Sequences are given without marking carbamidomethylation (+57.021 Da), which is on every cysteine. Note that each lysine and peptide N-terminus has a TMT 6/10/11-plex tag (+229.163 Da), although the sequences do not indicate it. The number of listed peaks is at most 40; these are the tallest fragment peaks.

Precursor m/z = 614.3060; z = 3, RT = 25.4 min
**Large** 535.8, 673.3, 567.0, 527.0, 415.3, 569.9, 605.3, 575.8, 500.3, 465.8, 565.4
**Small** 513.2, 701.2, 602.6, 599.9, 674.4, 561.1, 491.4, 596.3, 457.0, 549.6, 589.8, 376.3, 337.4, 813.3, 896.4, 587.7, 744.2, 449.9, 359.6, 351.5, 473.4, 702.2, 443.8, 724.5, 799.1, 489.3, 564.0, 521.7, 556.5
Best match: SCSHQTS[+79.9663]APSLK
Match confidence: fairly confident
Runners-up: SCSHQT[+79.9663]SAPSLK (doubtful)
The peaks do not settle the modification site.
Elemental formula: C68[13C]8H128N19[15N]2O27PS
Calculated monoisotopic mass: 1839.8956 Da
Mass error: +0.3 ppm
Cleavages seen: 8 of 11
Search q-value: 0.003
Protein: Ras-related GTP-binding protein C (Rragc, Q99K70)
Species: Mus musculus
Precursor neutral mass: 1839.896 Da
Order not shown by the fragments: S1-S3, P9-S10
Marked peaks (best match): 337.4 y4²⁺, 376.3 y1, 415.3 b5²⁺, 465.8 b6²⁺, 489.3 y2, 500.3 b7-H3PO4²⁺, 521.7 y8-H3PO4²⁺, 535.8 b8-H3PO4²⁺, 549.6 b7²⁺, 564.0 b3, 575.8 b8-H2O²⁺, 673.3 y4, 674.4 y4 M+1, 701.2 b4, 702.2 b4 M+1, 724.5 b11-H2O²⁺, 744.2 y5, 813.3 y6-H3PO4

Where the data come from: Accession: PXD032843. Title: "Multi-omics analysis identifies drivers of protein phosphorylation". This sample is of Mus musculus origin. Sample conditions: strain: Collaborative Cross strains (mixed in multiplex); material: liver; treatment: fasted 6 hours; extract: Fe-NTA phosphopeptide enrichment; multiplexed samples: male and female mice of 58 Collaborative Cross strains plus pooled reference. enzyme=trypsin. Peptides were fragmented with CID. MS2 resolution: low (0.5 m/z tolerance).